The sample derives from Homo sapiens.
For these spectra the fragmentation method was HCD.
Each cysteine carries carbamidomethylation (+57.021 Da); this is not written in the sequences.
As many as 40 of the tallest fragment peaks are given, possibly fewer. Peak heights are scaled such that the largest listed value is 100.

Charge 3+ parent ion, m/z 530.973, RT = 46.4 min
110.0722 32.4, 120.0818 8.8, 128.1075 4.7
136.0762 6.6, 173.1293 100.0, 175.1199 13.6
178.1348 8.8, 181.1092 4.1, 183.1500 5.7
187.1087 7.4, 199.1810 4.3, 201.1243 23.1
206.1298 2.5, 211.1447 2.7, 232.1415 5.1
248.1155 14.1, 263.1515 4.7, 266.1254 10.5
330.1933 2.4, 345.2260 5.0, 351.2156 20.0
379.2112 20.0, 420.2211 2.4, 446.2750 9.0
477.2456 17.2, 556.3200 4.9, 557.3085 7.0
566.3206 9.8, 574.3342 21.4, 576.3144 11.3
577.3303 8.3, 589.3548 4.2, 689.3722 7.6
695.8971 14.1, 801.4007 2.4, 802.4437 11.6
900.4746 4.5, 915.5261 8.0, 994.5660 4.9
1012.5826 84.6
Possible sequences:
1. SLLGAHPILN[Deamidated]QTIGR: secure, 99%
PTMs: deamidation on N10; Calculated monoisotopic mass: 1589.8889 Da; Cleavages seen: 9 of 14; Protein match: 2-phosphoxylose phosphatase 1 (PXYLP1, Q8TE99); Position in protein: 345-359; Species: Homo sapiens; Observed mass: 1589.897 Da; Residues the ladder does not order: S1-L2, L3-H6, L9-N10
Fragment assignments:
mz,ion
110.0722,imm(H)
173.1293,a2
175.1199,y1
183.1500,internal PI-CO
201.1243,b2
211.1447,internal PI
232.1415,y2
266.1254,internal GAH
345.2260,y3
379.2112,internal LGAH
446.2750,y4
556.3200,y5-H2O
557.3085,y5-NH3
566.3206,y10-H2O++
574.3342,y5
695.8971,y13++
802.4437,y7
915.5261,y8
994.5660,y9-H2O
1012.5826,y9